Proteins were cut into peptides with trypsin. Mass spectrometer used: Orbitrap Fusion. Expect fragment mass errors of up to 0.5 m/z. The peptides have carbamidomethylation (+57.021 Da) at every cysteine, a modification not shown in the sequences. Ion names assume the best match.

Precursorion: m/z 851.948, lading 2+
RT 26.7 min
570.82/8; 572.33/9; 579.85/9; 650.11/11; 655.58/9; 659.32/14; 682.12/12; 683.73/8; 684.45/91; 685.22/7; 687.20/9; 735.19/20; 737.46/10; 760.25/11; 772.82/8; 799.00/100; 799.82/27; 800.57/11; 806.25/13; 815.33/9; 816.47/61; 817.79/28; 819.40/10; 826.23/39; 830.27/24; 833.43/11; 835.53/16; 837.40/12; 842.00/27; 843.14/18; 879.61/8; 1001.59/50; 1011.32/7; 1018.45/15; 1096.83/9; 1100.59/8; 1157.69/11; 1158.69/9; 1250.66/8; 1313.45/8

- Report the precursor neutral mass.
  It is 1701.881 Da, since (m/z − 1.00728) × 2 gives that value.

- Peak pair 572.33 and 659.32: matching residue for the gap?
  gap=86.99; residue=serine (S); residue mass=87.03

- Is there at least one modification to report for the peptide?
  No modification to report.

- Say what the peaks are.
  m/z 572.33: y4+
m/z 659.32: y5+
m/z 684.45: y12++ or b7-H2O+
m/z 735.19: y13++
m/z 1001.59: y8+
m/z 1100.59: y9+
m/z 1157.69: y10+
m/z 1158.69: y10+ isotope
m/z 1250.66: b12-H2O+

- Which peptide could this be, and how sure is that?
  YATPIGVIQTSHYPR (confident, 99%)

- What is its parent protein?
  FAD-binding oxidoreductase (PTZ04_05090, A0ABT5ULM4), residues 262 to 276 (other genes whose proteins hold it: 2).